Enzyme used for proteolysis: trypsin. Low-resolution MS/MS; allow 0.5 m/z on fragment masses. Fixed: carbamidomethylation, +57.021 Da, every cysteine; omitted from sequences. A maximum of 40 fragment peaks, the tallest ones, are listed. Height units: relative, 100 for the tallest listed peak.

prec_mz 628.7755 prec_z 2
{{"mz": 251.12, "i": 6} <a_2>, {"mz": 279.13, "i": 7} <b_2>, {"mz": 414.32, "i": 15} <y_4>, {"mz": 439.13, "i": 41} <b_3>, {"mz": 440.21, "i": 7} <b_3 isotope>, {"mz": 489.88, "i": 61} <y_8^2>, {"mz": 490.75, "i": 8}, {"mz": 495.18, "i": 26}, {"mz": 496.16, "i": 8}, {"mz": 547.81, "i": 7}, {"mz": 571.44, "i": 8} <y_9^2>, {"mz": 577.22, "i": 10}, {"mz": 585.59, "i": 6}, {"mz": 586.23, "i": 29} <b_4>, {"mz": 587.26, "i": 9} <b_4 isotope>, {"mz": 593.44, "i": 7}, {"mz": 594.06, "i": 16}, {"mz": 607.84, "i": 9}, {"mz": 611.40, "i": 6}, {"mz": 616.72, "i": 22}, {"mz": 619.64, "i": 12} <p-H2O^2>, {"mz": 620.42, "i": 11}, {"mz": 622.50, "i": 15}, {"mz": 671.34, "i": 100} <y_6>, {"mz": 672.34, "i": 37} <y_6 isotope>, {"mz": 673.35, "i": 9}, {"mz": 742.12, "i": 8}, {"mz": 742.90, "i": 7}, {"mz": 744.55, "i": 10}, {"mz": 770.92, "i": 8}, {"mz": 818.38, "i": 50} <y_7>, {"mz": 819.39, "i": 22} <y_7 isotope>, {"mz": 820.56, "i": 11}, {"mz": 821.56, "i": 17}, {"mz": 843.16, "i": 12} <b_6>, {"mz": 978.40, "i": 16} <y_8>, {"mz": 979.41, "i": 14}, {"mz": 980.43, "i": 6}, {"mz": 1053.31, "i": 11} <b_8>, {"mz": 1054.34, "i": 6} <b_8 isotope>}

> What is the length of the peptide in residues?
10 amino acid residues.

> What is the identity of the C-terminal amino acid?
Lysine [K].

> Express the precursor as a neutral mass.
The value is 1255.536 Da, the product of (m/z − 1.00728) and 2.

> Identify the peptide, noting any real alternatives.
DYCFPCPLGK [firm]

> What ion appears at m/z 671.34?
mz=671.34; ion=y_6; description=the last 6 residues (PCPLGK), charge 1+

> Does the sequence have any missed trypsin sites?
Count: 0.

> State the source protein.
Crumbs-like protein 2 (CGI_10011254, K1RXM6), residues 537 to 546.

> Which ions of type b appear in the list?
b2, b3, b4, b6 and b8.